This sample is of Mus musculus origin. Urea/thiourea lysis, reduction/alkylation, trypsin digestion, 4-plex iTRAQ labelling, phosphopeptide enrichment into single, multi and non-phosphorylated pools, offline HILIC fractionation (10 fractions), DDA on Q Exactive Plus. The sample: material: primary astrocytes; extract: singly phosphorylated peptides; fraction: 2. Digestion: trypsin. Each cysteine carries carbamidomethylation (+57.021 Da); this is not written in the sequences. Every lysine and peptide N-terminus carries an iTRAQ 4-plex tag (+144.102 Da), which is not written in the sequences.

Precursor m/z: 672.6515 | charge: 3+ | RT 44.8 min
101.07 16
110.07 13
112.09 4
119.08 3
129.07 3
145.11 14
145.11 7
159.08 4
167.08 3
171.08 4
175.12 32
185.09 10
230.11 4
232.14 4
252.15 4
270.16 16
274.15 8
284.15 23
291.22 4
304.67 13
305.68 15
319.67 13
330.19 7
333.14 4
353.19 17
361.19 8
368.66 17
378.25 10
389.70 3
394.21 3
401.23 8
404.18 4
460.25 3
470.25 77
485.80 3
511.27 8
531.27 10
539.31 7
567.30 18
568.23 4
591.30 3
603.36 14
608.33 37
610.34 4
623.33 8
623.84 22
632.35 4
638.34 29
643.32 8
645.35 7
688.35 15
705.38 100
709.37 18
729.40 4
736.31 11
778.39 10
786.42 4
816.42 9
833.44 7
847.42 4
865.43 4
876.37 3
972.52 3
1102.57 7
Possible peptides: {"AGGAS(+79.97)PAASSTTQPPAQHR": "confident, 99%"}
Mods: phosphorylation on S5
Mass error: -0.8 ppm
Share of listed intensity explained: 64%
Bond coverage: 9 of 18
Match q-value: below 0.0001
Taxon: Mus musculus
Neutral mass: 2014.933 Da
Residues the ladder does not order: A1-G3, P6-A7, A8-T12, A16-H18
Fragment ions: 101.07 = imm. Q, 110.07 = imm. H, 112.09 = imm. R-NH3, 129.07 = internal GA, 145.11 = cleaved tag, 159.08 = internal AS, 175.12 = y1, 230.11 = internal TQ, 304.67 = y5^2, 330.19 = b3, 353.19 = y6^2, 394.21 = internal QPPA, 401.23 = b4, 470.25 = b5-H3PO4, 511.27 = y4, 531.27 = internal PPAQH, 567.30 = b6-H3PO4, 568.23 = b5, 591.30 = y5-NH3, 608.33 = y5, 638.34 = b7-H3PO4, 688.35 = y6-NH3, 705.38 = y6, 709.37 = b8-H3PO4, 736.31 = b7, 816.42 = y7-NH3, 833.44 = y7, 876.37 = b9-H2O